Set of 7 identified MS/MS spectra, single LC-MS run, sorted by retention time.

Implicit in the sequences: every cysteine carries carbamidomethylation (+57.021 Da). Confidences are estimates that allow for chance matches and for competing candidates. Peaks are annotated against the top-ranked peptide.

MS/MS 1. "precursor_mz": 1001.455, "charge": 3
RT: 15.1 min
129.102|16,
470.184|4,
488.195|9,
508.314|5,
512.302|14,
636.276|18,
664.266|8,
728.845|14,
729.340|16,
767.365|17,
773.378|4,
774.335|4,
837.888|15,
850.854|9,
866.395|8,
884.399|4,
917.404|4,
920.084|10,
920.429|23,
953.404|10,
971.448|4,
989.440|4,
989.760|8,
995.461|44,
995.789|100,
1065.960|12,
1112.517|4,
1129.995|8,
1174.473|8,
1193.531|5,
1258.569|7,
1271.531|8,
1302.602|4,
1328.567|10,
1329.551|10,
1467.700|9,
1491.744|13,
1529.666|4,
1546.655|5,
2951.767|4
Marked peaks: 664.266 y5 | 917.404 y8 +GPV | 1174.473 y10 +PC | 1271.531 y11 +P | 636.276 y11++ | 1328.567 y12 +G | 728.845 y13++ +K | 850.854 y15++ +ED | 1193.531 y21++ | 920.084 y24+++ +KDE | 488.195 b4 | 1302.602 b11 | 1546.655 b13 +ED | 837.888 b14++ +K | 866.395 b15++ +G | 129.102 y1-H2O | 470.184 b4-H2O | 1529.666 b13-NH3 | 995.461 prec-H2O+++ | 995.789 prec-NH3+++ | 729.340 y13++ 13C
Interpretation: EDKDEKKKGEDEDKGPPCGPVNCNEK (very likely)
Calculated monoisotopic mass: 3001.3393 Da | Protein's organism: Homo sapiens

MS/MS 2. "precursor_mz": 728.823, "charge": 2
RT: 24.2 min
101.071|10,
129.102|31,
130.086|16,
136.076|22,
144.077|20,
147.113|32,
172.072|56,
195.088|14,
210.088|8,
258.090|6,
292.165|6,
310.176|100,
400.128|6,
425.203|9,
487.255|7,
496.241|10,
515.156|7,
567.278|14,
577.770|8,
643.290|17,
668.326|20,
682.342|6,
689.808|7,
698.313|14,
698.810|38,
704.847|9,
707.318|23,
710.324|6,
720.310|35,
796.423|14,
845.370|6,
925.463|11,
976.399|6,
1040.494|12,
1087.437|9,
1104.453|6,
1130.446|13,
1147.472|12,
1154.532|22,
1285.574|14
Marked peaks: 147.113 y1 +K | 310.176 y2 +Y | 425.203 y3 +D | 496.241 y4 +A | 567.278 y5 +A | 668.326 y6 +T | 796.423 y7 +K | 925.463 y8 +E | 1040.494 y9 +D | 1154.532 y10 +N | 577.770 y10++ | 1285.574 y11 +M | 643.290 y11++ | 172.072 b1 +[Carbamyl]-Q | 1147.472 b10 | 129.102 y1-H2O | 130.086 y1-NH3 | 292.165 y2-H2O | 400.128 b3-NH3 | 515.156 b4-NH3 | 1130.446 b10-NH3 | 144.077 a1 | 720.310 prec-NH3++ | 101.071 imm. Q | 136.076 imm. Y
Interpretation: [Carbamyl]-QMNDEKTAADYK (near certain)
Calculated monoisotopic mass: 1455.6300 Da | Protein's organism: Homo sapiens

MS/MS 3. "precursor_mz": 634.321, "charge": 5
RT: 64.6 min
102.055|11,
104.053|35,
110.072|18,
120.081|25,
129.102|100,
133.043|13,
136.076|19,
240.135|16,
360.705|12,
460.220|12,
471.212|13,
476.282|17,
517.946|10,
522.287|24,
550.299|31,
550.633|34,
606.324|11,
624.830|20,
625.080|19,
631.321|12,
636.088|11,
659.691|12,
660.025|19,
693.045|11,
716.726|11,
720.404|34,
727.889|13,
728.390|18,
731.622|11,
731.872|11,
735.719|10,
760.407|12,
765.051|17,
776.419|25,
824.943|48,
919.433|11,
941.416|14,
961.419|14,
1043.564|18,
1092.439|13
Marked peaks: 476.282 y4 | 760.407 y6 +FH | 1043.564 y9 +PSV | 522.287 y9++ | 727.889 y13++ | 776.419 y14++ +P | 517.946 y14+++ | 824.943 y15++ +P | 550.299 y15+++ | 659.691 y18+++ +AEK | 1092.439 b10 | 606.324 internal-PPPGEK | 102.055 imm. E | 104.053 imm. M | 110.072 imm. H | 120.081 imm. F | 133.043 imm. C(cam) | 550.633 y15+++ 13C | 660.025 y18+++ 13C | 728.390 y13++ 13C
Interpretation: GGMMSHFLCAVAEKPPPGEKPSVFHTLSR (very likely)
Calculated monoisotopic mass: 3166.5515 Da | Protein's organism: Homo sapiens

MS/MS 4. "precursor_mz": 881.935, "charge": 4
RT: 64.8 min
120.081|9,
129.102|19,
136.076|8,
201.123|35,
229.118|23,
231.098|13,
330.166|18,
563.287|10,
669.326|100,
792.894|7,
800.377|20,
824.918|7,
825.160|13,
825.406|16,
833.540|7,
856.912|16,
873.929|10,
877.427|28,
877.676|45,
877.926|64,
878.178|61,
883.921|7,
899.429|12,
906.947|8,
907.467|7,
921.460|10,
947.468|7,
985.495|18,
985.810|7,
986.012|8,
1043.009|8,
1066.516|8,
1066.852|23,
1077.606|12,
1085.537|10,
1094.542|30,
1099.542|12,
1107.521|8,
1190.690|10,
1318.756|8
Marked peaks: 563.287 y8++ | 669.326 y10++ +PD | 800.377 y12++ +FD | 856.912 y13++ +I | 985.495 y15++ +EK | 1043.009 y16++ +D | 1107.521 y17++ +E | 947.468 y22+++ | 1066.516 y25+++ +DEL | 1099.542 y26+++ +V | 229.118 b2 +EV | 906.947 b15++ | 1094.542 b18++ +IFD | 1085.537 b18-H2O++ | 201.123 a2 | 877.427 prec-H2O++++ | 877.676 prec-NH3++++ | 120.081 imm. F | 136.076 imm. Y | 877.926 prec-NH3++++ 13C | 878.178 prec-NH3++++ 13C2 | 1066.852 y25+++ 13C
Interpretation: EVVDELKQQNKEDEKIFDPDRYQMVICR (very likely)
Calculated monoisotopic mass: 3523.7076 Da | Protein's organism: Homo sapiens

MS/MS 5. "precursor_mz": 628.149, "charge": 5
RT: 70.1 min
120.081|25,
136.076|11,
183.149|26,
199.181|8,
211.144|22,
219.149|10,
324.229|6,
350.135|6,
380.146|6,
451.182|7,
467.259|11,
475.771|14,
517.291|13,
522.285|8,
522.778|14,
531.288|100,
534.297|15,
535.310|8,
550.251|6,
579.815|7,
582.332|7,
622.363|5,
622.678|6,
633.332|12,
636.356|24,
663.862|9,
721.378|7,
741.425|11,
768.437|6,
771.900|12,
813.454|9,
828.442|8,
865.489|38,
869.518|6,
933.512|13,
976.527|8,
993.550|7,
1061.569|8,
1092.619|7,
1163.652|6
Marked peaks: 768.437 y8 | 865.489 y9 +P | 993.550 y10 +Q | 1092.619 y11 +V | 1163.652 y12 +A | 582.332 y12++ | 663.862 y13++ +Y | 721.378 y14++ +D | 771.900 y15++ +T | 828.442 y16++ +I | 622.678 y18+++ +PL | 535.310 b4 | 933.512 b8 | 467.259 b8++ | 1061.569 b9 +Q | 531.288 b9++ | 579.815 b10++ +P | 636.356 b11++ +L | 741.425 b13++ +PL | 976.527 y10-NH3 | 522.285 b9-H2O++ | 522.778 b9-NH3++ | 183.149 internal-PL-CO | 211.144 internal-PL | 324.229 internal-LPL | 350.135 internal-DYA | 380.146 internal-TDY | 451.182 internal-TDYA | 136.076 imm. Y
Interpretation: QLRHPLMGQPLPLITDYAVQPHVGTGAVK (near certain)
Calculated monoisotopic mass: 3135.7015 Da | Protein's organism: Homo sapiens

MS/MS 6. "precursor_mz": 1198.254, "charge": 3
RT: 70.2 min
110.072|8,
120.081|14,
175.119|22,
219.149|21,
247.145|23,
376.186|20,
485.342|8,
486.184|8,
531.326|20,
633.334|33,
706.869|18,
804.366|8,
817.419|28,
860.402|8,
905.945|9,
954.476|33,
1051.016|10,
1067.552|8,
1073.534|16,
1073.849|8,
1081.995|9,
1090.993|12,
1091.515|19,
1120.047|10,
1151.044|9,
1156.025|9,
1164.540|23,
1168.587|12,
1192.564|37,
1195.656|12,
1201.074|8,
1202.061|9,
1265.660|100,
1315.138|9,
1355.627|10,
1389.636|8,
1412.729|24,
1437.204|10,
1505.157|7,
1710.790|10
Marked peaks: 175.119 y1 +R | 531.326 y4 +EVK | 817.419 y7 +GND | 954.476 y8 +H | 1067.552 y9 +I | 1168.587 y10 +T | 1265.660 y11 +P | 633.334 y11++ | 1412.729 y12 +F | 706.869 y12++ | 1051.016 y18++ | 1201.074 y20++ +YH | 247.145 b2 +VF | 376.186 b3 +E | 1192.564 b10 | 1355.627 b11 +Y | 860.402 b14++ +HNL | 1090.993 b18++ | 1164.540 b19++ +F | 1081.995 b18-H2O++ | 1156.025 b19-NH3++ | 219.149 a2 | 110.072 imm. H | 120.081 imm. F
Interpretation: VFEMSQDKNLYHNLCTSLFPTIHGNDEVKR (very likely)
Calculated monoisotopic mass: 3591.7239 Da | Protein's organism: Homo sapiens

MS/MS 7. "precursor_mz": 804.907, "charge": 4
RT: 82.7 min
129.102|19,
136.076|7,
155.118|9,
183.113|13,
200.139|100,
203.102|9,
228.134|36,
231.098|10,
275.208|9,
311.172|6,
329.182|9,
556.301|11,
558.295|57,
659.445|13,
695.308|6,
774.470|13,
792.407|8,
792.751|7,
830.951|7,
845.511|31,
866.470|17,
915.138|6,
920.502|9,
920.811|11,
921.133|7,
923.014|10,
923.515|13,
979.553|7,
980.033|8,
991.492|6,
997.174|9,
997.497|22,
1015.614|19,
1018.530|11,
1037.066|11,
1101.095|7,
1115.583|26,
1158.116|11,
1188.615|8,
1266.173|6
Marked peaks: 275.208 y2 +KK | 659.445 y6 | 774.470 y7 +D | 845.511 y8 +A | 1015.614 y10 +GL | 830.951 y15++ | 866.470 y16++ +A | 923.014 y17++ +I | 979.553 y18++ +L | 1037.066 y19++ +D | 1101.095 y20++ +Q | 1158.116 y21++ +N | 228.134 b2 +NL | 329.182 b3 +T | 129.102 y1-H2O | 311.172 b3-H2O | 200.139 a2 | 203.102 internal-TE-CO | 231.098 internal-TE | 923.515 y17++ 13C
Interpretation: NLTEDNSQNQDLIAKMEEQGLADASLLKK (near certain)
Calculated monoisotopic mass: 3215.5980 Da | Protein's organism: Homo sapiens

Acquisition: The sample comes from Homo sapiens. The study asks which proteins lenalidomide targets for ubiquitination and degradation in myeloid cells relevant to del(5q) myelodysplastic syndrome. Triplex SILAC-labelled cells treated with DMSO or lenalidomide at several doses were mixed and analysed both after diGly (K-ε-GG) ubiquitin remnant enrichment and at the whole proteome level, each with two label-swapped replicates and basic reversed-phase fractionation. The sample: extract: whole proteome; method: triplex SILAC (light/medium/heavy), basic reversed-phase fractionation, Q Exactive; silac mix: light DMSO, medium lenalidomide 1 uM, heavy lenalidomide 10 uM; fraction: 05. Protein digestion was performed with trypsin. Fragmentation mode: HCD.